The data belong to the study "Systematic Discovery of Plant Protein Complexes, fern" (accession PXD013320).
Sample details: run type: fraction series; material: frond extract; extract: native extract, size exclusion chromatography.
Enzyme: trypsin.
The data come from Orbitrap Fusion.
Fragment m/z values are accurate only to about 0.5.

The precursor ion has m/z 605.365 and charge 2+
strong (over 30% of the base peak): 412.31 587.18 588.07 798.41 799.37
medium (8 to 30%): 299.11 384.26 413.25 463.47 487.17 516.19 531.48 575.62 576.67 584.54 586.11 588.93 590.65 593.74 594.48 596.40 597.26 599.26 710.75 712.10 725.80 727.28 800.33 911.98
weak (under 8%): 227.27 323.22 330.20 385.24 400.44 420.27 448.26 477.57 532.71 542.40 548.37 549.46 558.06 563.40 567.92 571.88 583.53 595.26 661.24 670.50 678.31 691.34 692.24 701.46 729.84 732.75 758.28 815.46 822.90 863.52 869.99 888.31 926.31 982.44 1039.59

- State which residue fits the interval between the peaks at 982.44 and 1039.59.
  Taking the difference yields 57.15, in agreement with glycine (G), residue mass 57.02.

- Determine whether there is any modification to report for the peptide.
  No, there is none to report.

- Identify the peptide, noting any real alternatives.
  #1 GIGAIPLQIAEK: very strong

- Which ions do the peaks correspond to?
  b4 at 299.11, y3-NH3 at 330.20, a5 at 384.26, b5 at 412.31, y5 at 588.07, y5 13C at 588.93, parent-H2O^2+ at 596.40, y6 at 701.46, y7 at 798.41, b9 at 863.52, y9 at 982.44, y10 at 1039.59

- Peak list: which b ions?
  b4, b5 and b9.